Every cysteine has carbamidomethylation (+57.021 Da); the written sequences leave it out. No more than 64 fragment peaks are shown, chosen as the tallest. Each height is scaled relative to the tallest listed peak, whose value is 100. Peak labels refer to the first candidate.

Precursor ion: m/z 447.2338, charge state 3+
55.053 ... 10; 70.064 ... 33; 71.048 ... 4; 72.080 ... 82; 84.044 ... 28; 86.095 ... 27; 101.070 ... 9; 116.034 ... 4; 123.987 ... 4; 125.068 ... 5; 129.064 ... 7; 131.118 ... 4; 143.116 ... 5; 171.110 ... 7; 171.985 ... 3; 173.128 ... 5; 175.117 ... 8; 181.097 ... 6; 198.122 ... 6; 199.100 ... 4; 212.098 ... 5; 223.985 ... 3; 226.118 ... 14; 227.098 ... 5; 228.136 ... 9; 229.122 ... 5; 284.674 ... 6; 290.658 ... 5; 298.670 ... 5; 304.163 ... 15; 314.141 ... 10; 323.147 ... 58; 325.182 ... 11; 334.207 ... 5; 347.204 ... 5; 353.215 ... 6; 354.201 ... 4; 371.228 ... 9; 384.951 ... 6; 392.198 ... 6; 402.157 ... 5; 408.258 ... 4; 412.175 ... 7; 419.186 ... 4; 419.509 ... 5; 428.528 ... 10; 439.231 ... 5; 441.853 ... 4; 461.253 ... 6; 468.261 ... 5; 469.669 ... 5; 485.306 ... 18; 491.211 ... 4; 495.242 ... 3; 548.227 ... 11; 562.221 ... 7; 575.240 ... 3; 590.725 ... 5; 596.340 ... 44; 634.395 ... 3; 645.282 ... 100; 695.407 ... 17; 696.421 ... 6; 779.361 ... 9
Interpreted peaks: 70.064 [immonium P], 72.080 [immonium V], 84.044 [immonium E-H2O], 86.095 [immonium L/I], 101.070 [immonium Q], 175.117 [y1], 198.122 [internal-PQ-CO], 226.118 [internal-PQ], 298.670 [b5++], 304.163 [y2], 314.141 [y5-H2O++], 323.147 [y5++], 353.215 [b3-H2O], 354.201 [b3-NH3], 371.228 [b3], 402.157 [y3-NH3], 419.186 [y3], 461.253 [b8++], 548.227 [y4], 596.340 [b5], 645.282 [y5], 695.407 [b6]
Ranking:
* KIEPQVPEDER (0.99)
Modified residues: none
Monoisotopic mass: 1338.6779 Da
Error: +1.2 ppm
Explained intensity: 68%
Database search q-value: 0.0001
Precursor neutral mass: 1338.680 Da
Order not shown by the fragments: K1-E3, P4-Q5

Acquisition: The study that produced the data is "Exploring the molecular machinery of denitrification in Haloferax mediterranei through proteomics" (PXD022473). Species: Haloferax mediterranei ATCC 33500. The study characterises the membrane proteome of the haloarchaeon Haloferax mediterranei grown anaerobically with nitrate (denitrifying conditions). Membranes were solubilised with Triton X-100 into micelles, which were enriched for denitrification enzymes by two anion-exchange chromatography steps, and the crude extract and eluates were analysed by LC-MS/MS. The peptides come from proteins digested with trypsin. Fragmentation was carried out by CID.